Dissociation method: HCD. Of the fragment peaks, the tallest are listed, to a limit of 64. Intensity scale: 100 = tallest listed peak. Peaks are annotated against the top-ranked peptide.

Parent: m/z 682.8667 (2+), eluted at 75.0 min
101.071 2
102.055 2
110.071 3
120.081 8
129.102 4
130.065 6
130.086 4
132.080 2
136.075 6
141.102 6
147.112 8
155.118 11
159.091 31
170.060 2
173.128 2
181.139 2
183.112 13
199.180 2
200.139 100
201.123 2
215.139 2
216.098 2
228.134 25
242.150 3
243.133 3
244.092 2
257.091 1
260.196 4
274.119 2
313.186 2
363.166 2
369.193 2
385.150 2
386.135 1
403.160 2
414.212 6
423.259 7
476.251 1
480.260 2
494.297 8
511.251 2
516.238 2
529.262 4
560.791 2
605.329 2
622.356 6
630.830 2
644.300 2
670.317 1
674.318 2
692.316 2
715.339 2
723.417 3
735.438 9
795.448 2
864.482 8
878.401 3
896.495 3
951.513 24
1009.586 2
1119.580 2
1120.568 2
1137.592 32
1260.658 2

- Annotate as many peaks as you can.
  147.112 is y1, 260.196 is y2, 423.259 is y3, 494.297 is y4, 622.356 is y5, 735.438 is y6, 864.482 is y7, 951.513 is y8, 1137.592 is y9, 228.134 is b2, 414.212 is b3, 129.102 is y1-H2O, 130.086 is y1-NH3, 605.329 is y5-NH3, 1119.580 is y9-H2O, 1120.568 is y9-NH3, 560.791 is y9-NH3(2+), 200.139 is a2, 215.139 is EL-CO internal, 242.150 is LQ internal, 243.133 is EL internal, 274.119 is WS internal, 313.186 is LQA internal, 363.166 is QAY internal, 385.150 is WSE-H2O internal, 403.160 is WSE internal, 476.251 is LQAY internal, 101.071 is immonium Q, 102.055 is immonium E, 136.075 is immonium Y, 159.091 is immonium W

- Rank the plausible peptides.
  NIWSELQAYIK
Match confidence: secure, 99%

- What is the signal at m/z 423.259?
  mz=423.259; ion=y3; description=the last 3 residues (YIK), charge 1+

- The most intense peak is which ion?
  The ion at m/z 200.139 is a2, corresponding to the first 2 residues (NI), charge 1+, minus CO.

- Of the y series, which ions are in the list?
  y1, y2, y3, y4, y5, y6, y7, y8 and y9.